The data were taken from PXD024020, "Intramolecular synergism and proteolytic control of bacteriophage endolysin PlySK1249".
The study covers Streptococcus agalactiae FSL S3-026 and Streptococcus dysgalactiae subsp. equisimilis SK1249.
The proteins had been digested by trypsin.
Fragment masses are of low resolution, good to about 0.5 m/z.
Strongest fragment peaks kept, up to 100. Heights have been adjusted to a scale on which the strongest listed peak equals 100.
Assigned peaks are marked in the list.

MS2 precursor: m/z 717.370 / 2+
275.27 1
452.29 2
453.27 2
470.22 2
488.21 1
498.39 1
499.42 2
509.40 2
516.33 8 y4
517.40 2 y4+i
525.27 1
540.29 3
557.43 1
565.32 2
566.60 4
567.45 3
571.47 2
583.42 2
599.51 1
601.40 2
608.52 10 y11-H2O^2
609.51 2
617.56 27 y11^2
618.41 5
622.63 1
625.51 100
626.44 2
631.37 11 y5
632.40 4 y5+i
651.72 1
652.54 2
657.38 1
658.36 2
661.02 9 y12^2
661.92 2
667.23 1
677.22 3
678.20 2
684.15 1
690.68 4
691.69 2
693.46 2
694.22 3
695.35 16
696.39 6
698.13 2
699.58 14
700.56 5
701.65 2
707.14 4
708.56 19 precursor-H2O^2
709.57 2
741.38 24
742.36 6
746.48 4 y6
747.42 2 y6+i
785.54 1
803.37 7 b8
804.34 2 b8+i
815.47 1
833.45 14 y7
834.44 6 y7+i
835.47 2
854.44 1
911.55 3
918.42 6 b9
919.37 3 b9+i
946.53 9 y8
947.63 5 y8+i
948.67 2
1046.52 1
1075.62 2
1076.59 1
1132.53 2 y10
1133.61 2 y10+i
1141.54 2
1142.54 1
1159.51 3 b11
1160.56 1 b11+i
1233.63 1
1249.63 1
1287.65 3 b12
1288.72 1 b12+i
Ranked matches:
1. LSTGELSDDQIKK	90%
Molecular formula: C60H104N16O24; Bond coverage: 10 of 12